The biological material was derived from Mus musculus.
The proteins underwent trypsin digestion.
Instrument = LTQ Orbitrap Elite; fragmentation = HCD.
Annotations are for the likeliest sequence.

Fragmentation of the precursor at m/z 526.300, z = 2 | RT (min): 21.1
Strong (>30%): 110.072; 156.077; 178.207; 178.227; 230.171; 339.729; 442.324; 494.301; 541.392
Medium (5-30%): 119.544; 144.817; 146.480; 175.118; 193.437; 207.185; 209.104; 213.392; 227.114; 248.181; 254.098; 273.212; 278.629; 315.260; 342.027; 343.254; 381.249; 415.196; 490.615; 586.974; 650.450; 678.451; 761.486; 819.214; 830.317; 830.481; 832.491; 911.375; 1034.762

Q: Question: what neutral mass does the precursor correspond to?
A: Evaluating 2 × (m/z − 1.00728) gives 1050.585 Da.

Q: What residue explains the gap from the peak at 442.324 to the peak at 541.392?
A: Spacing 99.068 -> valine (V), residue mass 99.068.

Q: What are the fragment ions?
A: b3 at 541.392; y1 at 156.077; imm(H) at 110.072; whole tag at 230.171; b2 at 442.324; parent-CH4SO++ at 494.301; b4++ at 339.729; b4 at 678.451; b1 at 343.254; b5-CH4SO at 761.486; a1 at 315.260; y2 at 227.114; y2-H2O at 209.104

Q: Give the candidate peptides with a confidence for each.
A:
1. [TMT6plex]-IVVHM[Oxidation]AH 99%

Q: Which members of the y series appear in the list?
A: y1 and y2.

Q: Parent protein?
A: Acetyl-CoA acetyltransferase, mitochondrial (Acat1, Q8QZT1), residues 391 to 397.